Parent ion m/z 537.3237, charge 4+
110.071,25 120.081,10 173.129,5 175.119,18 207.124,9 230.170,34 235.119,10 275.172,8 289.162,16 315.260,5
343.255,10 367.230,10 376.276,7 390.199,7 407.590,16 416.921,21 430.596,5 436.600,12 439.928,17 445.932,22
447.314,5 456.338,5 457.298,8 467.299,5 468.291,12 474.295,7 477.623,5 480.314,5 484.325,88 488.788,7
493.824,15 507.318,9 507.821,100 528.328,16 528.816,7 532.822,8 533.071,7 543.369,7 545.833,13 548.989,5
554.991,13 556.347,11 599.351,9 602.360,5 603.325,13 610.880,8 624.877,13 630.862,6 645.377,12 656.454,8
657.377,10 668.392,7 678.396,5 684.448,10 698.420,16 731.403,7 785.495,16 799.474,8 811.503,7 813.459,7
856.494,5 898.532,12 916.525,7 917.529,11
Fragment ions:
175.12,y1
484.33,y4
599.35,y5
698.42,y6
811.50,y7
898.53,y8
343.26,b1
457.30,b2
657.38,b4
507.82,b5^2
556.35,b6^2
624.88,b7^2
416.92,b7^3
668.39,b8^2
445.93,b8^3
554.99,b11^3
467.30,y4-NH3
315.26,a1
532.82,p-H2O^4
533.07,p-NH3^4
207.12,int. PH-CO
235.12,int. PH
110.07,immonium H
230.17,tag ion
Likeliest peptide: [TMT6plex]-LNAEK[TMT6plex]PHSIVDPLVR [0.99]
Theoretical neutral mass: 2145.2676 Da
Matched intensity: 57%
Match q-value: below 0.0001
Protein: 1-phosphatidylinositol 4,5-bisphosphate phosphodiesterase delta-3 (PLCD3, Q8N3E9)

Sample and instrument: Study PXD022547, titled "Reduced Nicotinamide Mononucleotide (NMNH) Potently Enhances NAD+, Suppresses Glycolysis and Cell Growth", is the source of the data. The analysed material came from Homo sapiens. The sample: material: cultured cells. The digesting enzyme was trypsin. The fragmentation method was HCD, and the measurements were made on Orbitrap Fusion Lumos.